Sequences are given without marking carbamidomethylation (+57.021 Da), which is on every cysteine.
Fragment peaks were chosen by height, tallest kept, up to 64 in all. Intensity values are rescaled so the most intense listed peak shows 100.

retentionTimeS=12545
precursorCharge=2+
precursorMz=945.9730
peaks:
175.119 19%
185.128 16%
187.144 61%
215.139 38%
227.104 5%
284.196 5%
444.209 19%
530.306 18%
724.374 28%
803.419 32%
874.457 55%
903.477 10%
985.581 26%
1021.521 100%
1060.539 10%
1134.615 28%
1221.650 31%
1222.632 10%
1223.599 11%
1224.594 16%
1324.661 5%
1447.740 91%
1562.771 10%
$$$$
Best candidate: TLNDPESLFACIQQVR
Match confidence: high
Modifications: only the fixed ones | Precursor error: +0.5 ppm | Matched intensity: 83% | Bond coverage: 10 of 15 | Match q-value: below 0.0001 | From protein: Transcription regulatory protein (Pca regulon) (pcaR, Q88N41) | Protein positions: 208-223 | Protein's organism: Pseudomonas putida | Observed mass: 1889.931 Da | Residues whose order the peaks leave open: T1-L2, P5-E6, C11-I12, Q13-V15
Fragment matches:
- y(1), 175.119
- a(2), 187.144
- b(2), 215.139
- int(PE), 227.104
- b(4), 444.209
- y(4), 530.306
- y(12)++, 724.374
- y(6), 803.419
- y(7), 874.457
- y(8), 1021.521
- y(9), 1134.615
- y(10), 1221.650
- y(12), 1447.740
- y(13), 1562.771

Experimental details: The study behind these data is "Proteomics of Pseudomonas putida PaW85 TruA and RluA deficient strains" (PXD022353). The origin of the sample is Pseudomonas putida KT2440. Recorded for this sample: strain: PaW85 (KT2440 isogenic); material: whole cells; genotype: wild type; medium: M9 glucose + casamino acids; time: mid-log phase. Proteolysis: trypsin. Recorded on LTQ Orbitrap XL.